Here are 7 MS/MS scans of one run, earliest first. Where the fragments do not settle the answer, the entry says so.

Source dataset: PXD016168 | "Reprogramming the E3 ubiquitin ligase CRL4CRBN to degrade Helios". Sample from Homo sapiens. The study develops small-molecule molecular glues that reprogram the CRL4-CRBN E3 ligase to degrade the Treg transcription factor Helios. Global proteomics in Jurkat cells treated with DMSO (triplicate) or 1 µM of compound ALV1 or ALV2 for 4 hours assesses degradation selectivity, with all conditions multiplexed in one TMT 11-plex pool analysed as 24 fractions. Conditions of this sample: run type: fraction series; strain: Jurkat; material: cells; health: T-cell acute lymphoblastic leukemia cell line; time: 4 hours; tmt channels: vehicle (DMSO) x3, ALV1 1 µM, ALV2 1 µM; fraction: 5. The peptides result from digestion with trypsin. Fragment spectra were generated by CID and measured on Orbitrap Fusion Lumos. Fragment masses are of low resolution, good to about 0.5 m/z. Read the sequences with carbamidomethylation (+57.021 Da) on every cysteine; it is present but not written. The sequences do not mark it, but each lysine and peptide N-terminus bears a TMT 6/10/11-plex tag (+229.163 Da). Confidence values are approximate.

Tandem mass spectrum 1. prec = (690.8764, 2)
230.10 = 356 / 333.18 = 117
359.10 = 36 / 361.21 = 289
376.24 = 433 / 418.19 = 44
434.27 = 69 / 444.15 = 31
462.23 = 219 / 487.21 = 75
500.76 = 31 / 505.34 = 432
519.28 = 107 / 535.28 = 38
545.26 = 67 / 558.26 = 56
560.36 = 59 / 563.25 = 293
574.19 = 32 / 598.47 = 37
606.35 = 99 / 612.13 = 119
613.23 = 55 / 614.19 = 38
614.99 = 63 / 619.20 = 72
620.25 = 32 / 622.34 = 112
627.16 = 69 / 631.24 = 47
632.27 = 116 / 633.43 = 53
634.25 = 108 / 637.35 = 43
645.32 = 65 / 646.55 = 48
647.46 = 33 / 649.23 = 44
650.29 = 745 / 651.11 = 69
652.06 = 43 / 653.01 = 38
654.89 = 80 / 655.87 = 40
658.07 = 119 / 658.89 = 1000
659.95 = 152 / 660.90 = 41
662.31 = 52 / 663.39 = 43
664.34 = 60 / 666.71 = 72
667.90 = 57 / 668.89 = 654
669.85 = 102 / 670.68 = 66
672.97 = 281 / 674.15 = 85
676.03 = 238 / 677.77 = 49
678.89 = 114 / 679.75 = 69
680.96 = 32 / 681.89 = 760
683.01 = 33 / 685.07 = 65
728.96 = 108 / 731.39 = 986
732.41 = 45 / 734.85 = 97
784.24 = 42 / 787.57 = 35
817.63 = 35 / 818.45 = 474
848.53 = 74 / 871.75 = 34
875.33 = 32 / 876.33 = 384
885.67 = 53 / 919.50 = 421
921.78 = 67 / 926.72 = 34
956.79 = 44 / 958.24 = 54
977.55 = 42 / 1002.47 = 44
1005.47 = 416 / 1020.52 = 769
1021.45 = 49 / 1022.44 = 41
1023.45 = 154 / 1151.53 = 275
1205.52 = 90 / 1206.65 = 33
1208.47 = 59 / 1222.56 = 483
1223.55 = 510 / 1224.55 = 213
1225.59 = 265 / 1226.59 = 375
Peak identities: {"376.24": "y(1)", "505.34": "y(2)", "634.25": "y(3)", "731.39": "y(4)", "818.45": "y(5)", "919.50": "y(6)", "1020.52": "y(7)", "361.21": "b(1)", "462.23": "b(2)", "563.25": "b(3)", "650.29": "b(4)", "876.33": "b(6)", "1005.47": "b(7)", "1002.47": "y(7)-H2O", "444.15": "b(2)-H2O", "545.26": "b(3)-H2O", "632.27": "b(4)-H2O", "333.18": "a(1)", "434.27": "a(2)", "535.28": "a(3)", "622.34": "a(4)", "681.89": "precursor-H2O++", "633.43": "b(4)-H2O iso1", "651.11": "b(4) iso1", "732.41": "y(4) iso1", "1021.45": "y(7) iso1"}
Proposed peptide: MTTSPEEK (confidence 0.99)
Organism: Homo sapiens | Measured neutral mass: 1379.738 Da | Specificity: one end was not made by the enzyme

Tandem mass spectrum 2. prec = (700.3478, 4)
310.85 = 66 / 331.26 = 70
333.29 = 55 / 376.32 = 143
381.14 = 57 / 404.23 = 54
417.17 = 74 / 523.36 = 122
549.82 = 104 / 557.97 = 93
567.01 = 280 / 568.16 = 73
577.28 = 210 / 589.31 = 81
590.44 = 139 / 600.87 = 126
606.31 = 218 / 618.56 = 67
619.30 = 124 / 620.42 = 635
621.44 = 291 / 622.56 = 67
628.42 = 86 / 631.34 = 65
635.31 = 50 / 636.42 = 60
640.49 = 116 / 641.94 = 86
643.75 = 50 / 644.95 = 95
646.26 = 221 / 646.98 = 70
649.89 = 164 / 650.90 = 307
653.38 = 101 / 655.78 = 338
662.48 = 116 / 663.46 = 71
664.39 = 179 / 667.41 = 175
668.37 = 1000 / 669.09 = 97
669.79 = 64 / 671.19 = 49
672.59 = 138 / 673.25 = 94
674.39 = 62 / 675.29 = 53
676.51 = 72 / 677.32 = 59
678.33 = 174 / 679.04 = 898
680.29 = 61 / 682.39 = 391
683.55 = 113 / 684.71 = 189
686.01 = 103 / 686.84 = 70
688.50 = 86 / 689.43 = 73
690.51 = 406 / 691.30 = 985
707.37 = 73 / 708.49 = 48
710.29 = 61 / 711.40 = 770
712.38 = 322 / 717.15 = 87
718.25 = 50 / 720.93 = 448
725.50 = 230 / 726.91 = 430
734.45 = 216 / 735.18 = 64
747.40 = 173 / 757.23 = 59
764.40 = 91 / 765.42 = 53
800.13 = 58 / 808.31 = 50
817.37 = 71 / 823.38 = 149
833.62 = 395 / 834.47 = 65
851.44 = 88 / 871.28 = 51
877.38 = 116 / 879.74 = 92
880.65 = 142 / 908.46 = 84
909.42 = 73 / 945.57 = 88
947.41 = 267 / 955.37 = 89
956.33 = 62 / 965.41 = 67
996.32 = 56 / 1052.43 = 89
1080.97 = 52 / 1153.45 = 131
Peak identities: {"376.32": "y(1)", "523.36": "y(2)", "620.42": "y(3)", "707.37": "y(4)", "764.40": "y(5)", "851.44": "y(6)", "908.46": "y(7)", "567.01": "y(9)++", "640.49": "y(15)+++", "331.26": "b(1)", "833.62": "b(13)++", "877.38": "b(14)++", "945.57": "b(15)++", "649.89": "b(16)+++", "679.04": "b(17)+++", "726.91": "b(19)+++", "747.40": "y(5)-NH3", "711.40": "b(5) or b(11)++", "621.44": "y(3) iso1", "765.42": "y(5) iso1"}
Proposed peptide: TPPADPACPEREDSHGSGSPFK via the M+1 peak (confidence 0.99)
Organism: Homo sapiens | Measured neutral mass: 2797.362 Da (M+1 peak)

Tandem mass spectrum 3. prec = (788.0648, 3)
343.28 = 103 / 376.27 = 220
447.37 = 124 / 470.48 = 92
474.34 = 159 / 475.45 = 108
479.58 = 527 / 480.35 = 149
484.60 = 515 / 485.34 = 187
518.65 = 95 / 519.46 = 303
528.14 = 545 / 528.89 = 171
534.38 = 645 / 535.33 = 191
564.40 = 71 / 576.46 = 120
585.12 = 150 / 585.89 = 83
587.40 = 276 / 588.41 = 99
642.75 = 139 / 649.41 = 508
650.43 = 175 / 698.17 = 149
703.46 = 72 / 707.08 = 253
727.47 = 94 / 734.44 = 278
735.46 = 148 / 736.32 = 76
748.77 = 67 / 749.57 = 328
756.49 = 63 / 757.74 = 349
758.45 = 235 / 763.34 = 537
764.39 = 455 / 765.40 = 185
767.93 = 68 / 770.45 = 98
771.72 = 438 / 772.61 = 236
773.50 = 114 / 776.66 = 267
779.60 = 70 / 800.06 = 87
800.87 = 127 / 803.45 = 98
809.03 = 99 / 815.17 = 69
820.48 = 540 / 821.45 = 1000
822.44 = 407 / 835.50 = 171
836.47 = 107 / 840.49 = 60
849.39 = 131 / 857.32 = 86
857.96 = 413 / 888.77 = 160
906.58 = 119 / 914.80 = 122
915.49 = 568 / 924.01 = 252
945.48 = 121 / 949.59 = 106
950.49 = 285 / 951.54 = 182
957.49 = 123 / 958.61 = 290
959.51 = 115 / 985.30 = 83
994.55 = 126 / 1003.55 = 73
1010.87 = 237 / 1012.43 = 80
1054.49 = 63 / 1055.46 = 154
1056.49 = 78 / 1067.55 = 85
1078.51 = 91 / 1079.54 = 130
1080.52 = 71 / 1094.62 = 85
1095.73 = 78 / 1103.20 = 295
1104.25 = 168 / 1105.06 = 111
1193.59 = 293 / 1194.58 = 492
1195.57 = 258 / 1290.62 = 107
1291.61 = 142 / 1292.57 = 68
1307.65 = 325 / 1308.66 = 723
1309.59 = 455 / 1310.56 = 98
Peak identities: {"376.27": "y(1)", "447.37": "y(2)", "534.38": "y(3)", "649.41": "y(4)", "763.34": "y(5)", "820.48": "y(6)", "957.49": "y(7)", "1054.49": "y(8)", "528.14": "y(8)++", "642.75": "y(10)++", "815.17": "y(13)++", "888.77": "y(14)++", "343.28": "b(1)", "474.34": "b(2)", "587.40": "b(3)", "734.44": "b(4)", "835.50": "b(5)", "949.59": "b(6)", "1078.51": "b(7)", "1193.59": "b(8)", "1308.66": "b(9)", "703.46": "b(10)++", "771.72": "b(11)++", "800.87": "b(12)++", "958.61": "b(15)++", "803.45": "y(6)-NH3", "1290.62": "b(9)-H2O", "535.33": "y(3) iso1", "588.41": "b(3) iso1", "650.43": "y(4) iso1", "735.46": "b(4) iso1", "836.47": "b(5) iso1", "1309.59": "b(9) iso1"}
Proposed peptide: IMLFTNEDN[Deamidated]PHGNDSAK (confidence 0.55) / IMLFTN[Deamidated]EDNPHGNDSAK (confidence 0.40)
These differ only in where the modification sits.
Organism: Homo sapiens | Measured neutral mass: 2361.173 Da

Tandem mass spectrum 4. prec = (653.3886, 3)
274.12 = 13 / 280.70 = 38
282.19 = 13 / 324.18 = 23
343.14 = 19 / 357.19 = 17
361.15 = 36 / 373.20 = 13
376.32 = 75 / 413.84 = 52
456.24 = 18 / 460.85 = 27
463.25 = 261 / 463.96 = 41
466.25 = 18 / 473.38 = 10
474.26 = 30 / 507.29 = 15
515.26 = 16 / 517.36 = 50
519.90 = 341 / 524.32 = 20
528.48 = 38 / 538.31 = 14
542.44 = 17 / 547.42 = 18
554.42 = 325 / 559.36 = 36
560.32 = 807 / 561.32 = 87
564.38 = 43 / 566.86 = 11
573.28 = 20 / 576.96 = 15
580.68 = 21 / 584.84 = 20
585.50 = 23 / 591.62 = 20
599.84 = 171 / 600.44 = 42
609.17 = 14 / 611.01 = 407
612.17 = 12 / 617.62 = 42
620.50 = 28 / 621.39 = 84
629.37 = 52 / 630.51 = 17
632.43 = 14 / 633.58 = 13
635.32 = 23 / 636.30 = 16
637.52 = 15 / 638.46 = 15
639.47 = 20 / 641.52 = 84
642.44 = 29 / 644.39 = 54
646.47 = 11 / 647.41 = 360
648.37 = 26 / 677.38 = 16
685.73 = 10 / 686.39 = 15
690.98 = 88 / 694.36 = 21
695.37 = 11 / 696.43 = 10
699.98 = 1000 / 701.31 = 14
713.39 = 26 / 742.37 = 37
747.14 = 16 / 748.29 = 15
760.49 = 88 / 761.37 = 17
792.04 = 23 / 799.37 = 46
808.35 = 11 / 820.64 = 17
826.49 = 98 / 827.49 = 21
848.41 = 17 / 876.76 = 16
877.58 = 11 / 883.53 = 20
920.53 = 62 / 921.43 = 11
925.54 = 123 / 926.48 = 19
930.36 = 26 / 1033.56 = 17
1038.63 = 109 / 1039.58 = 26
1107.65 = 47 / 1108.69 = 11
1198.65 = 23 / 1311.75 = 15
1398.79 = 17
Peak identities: {"376.32": "y(1)", "560.32": "y(3)", "280.70": "y(3)++", "647.41": "y(4)", "324.18": "y(4)++", "760.49": "y(5)", "920.53": "y(6)", "460.85": "y(6)++", "517.36": "y(7)++", "713.39": "b(5)", "826.49": "b(6)", "925.54": "b(7)", "1038.63": "b(8)", "519.90": "b(8)++", "1198.65": "b(9)", "599.84": "b(9)++", "699.98": "b(11)++", "792.04": "b(13)++", "629.37": "y(4)-H2O", "742.37": "y(5)-H2O", "690.98": "b(11)-H2O++", "463.25": "y(2) or b(7)++", "561.32": "y(3) iso1", "630.51": "y(4)-H2O iso1", "648.37": "y(4) iso1", "761.37": "y(5) iso1", "827.49": "b(6) iso1", "921.43": "y(6) iso1", "926.48": "b(7) iso1", "1039.58": "b(8) iso1"}
Proposed peptide: VGQQAIVLCISPSK (confidence 0.99)
Organism: Homo sapiens | Measured neutral mass: 1957.144 Da

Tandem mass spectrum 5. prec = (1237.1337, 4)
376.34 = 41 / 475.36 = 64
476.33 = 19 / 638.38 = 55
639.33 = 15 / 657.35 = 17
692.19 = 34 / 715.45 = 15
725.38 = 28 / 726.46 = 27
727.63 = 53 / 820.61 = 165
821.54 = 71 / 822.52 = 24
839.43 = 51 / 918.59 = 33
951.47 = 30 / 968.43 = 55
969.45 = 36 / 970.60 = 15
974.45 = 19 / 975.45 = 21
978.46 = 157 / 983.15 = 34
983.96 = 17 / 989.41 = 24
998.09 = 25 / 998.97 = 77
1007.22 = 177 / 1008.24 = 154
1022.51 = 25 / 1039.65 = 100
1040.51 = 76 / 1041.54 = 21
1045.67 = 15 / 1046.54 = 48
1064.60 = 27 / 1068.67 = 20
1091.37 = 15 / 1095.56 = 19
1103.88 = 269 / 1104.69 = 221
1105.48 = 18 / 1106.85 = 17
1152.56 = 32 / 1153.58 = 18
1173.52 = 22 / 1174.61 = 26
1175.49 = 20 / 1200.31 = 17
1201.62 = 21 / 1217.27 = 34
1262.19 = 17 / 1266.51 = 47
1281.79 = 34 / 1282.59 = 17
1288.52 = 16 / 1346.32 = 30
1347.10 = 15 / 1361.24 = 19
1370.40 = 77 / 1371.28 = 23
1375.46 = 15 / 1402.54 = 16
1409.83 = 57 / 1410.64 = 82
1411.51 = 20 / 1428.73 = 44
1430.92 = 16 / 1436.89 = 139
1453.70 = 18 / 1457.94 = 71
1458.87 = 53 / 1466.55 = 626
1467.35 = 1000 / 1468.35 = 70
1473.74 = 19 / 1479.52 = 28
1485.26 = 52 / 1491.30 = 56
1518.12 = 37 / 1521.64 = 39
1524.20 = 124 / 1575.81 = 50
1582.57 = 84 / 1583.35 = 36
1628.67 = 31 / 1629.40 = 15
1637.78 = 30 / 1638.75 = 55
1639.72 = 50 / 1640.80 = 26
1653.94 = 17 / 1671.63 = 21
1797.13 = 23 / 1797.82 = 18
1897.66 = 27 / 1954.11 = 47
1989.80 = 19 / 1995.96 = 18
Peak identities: {"376.34": "y(1)", "475.36": "y(2)", "638.38": "y(3)", "725.38": "y(4)", "839.43": "y(5)", "968.43": "y(6)", "1039.65": "y(7)", "1007.22": "y(16)++", "1491.30": "y(25)++", "727.63": "b(10)++", "820.61": "b(12)++", "918.59": "b(14)++", "1103.88": "b(18)++", "1217.27": "b(20)++", "1281.79": "b(21)++", "1346.32": "b(22)++", "1410.64": "b(23)++", "1466.55": "b(24)++", "1797.13": "b(30)++", "951.47": "y(6)-NH3", "1022.51": "y(7)-NH3", "1436.89": "b(10)-NH3", "476.33": "y(2) iso1", "639.33": "y(3) iso1", "969.45": "y(6) iso1", "1040.51": "y(7) iso1"}
Proposed peptide: KQPPGSEEAAGEPVQN[Deamidated]GAPEEEQLPPESSYSLLAENSYVK via the M+1 peak (confidence 0.75) / KQPPGSEEAAGEPVQNGAPEEEQLPPESSYSLLAENSYVK via the M+2 peak (confidence 0.10)
Deamidation and a 13C precursor both add about 1 Da.
Organism: Homo sapiens | Measured neutral mass: 4944.506 Da (M+1 peak)

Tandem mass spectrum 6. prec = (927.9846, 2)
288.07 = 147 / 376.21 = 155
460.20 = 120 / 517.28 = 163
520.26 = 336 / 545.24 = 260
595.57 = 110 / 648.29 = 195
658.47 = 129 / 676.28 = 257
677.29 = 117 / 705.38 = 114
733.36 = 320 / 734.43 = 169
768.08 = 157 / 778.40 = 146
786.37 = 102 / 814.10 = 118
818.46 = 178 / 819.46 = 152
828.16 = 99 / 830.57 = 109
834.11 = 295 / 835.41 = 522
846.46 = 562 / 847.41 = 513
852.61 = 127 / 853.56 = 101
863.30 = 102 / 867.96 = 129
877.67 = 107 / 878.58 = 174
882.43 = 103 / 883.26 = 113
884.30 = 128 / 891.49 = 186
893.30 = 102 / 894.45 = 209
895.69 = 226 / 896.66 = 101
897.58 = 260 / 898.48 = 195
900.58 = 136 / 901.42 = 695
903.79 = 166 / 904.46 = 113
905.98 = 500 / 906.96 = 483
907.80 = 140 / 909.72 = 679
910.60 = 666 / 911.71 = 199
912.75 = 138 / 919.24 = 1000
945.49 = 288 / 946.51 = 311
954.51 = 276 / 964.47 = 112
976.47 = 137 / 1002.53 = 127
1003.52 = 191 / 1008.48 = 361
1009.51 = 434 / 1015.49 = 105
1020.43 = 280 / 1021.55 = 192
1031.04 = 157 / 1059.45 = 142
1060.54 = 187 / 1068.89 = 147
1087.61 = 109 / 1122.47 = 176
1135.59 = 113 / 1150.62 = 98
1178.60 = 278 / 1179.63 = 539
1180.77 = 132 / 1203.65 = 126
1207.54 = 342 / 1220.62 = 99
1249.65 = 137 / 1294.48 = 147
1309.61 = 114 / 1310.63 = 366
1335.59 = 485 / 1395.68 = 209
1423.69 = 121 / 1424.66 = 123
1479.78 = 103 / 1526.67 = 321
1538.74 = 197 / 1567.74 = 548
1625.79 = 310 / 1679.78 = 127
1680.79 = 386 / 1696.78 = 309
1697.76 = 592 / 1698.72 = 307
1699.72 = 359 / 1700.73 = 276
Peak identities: {"288.07": "y(2)", "648.29": "y(5)", "852.61": "y(7)", "909.72": "y(8)", "1008.48": "y(9)", "1178.60": "y(11)", "1309.61": "y(12)", "1423.69": "y(13)", "545.24": "b(3)", "676.28": "b(4)", "733.36": "b(5)", "846.46": "b(6)", "945.49": "b(7)", "1002.53": "b(8)", "1059.45": "b(9)", "1679.78": "b(14)", "778.40": "y(6)-NH3", "891.49": "y(8)-H2O", "658.47": "b(4)-H2O", "517.28": "a(3)", "705.38": "a(5)", "818.46": "a(6)", "677.29": "b(4) iso1", "734.43": "b(5) iso1", "1424.66": "y(13) iso1"}
Proposed peptide: SNNMGIVGGFTQMIR via the M+1 peak (confidence 0.95)
Organism: Homo sapiens | Measured neutral mass: 1853.955 Da (M+1 peak)

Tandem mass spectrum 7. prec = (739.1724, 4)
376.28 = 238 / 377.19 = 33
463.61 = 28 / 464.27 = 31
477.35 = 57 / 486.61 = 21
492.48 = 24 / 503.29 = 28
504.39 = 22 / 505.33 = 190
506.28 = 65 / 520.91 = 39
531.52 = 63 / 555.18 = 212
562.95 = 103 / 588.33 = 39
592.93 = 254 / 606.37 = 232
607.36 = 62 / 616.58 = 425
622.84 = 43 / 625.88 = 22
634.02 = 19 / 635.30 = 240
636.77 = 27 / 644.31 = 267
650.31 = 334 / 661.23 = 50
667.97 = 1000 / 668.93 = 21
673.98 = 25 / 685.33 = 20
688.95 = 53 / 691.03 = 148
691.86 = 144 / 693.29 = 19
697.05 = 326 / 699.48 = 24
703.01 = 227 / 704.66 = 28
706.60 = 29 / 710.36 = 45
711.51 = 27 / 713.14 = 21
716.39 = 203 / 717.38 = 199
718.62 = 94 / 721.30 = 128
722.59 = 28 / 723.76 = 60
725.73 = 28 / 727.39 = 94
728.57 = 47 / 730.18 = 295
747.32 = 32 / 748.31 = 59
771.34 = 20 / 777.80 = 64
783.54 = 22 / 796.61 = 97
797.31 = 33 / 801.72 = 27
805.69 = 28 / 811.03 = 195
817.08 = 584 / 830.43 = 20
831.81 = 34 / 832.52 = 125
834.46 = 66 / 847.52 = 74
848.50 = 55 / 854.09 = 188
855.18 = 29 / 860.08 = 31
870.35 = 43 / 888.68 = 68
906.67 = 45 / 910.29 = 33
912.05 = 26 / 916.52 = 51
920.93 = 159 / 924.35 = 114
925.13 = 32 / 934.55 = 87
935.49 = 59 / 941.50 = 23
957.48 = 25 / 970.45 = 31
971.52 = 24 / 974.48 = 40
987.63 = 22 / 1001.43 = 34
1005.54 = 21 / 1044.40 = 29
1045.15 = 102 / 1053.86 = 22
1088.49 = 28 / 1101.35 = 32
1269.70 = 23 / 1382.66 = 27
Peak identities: {"376.28": "y(1)", "606.37": "y(3)", "847.52": "y(5)", "934.55": "y(6)", "1005.54": "y(7)", "562.95": "b(8)++", "796.61": "b(13)++", "888.68": "b(15)++", "924.35": "b(16)++", "588.33": "y(3)-H2O", "716.39": "y(4)-H2O", "916.52": "y(6)-H2O", "477.35": "a(2)", "727.39": "a(4)", "505.33": "y(2) or b(2)", "817.08": "y(14)++ or y(22)+++", "607.36": "y(3) iso1", "935.49": "y(6) iso1"}
Proposed peptide: M[Oxidation]QLHGIAQPVTAVALATASLQTEK via the M+1 peak (confidence 0.99)
Organism: Homo sapiens | Measured neutral mass: 2952.660 Da (M+1 peak)